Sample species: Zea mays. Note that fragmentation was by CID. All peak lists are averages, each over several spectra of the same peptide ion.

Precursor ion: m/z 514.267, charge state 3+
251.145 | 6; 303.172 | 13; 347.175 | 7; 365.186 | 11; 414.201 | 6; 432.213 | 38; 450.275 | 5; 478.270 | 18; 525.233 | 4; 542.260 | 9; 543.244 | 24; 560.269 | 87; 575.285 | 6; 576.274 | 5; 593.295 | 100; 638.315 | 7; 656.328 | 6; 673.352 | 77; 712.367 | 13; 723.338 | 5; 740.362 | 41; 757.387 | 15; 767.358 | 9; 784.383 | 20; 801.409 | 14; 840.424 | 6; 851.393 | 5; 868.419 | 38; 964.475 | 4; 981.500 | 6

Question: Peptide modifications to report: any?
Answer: Negative.

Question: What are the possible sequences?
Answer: HLNLDFQLQEAGR
Estimated confidence: almost certain

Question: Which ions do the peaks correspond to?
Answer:
ion	m/z
y3	303.172
y4	432.213
y5	560.269
y6	673.352
y7	801.409
b2	251.145
b3	365.186
b4	478.270
b5	593.295
b6	740.362
b7	868.419
b8	981.500
y4-H2O	414.201
y5-H2O	542.260
y5-NH3	543.244
y6-NH3	656.328
y7-NH3	784.383
b3-H2O	347.175
b5-H2O	575.285
b5-NH3	576.274
b6-NH3	723.338
b7-NH3	851.393
b8-NH3	964.475
a4	450.275
a6	712.367
a7	840.424

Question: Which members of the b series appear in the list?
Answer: b2, b3, b4, b5, b6, b7 and b8.

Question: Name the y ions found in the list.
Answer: y3, y4, y5, y6 and y7.

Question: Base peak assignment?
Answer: Assignment for m/z 593.295: b5, i.e. the first 5 residues (HLNLD), charge 1+.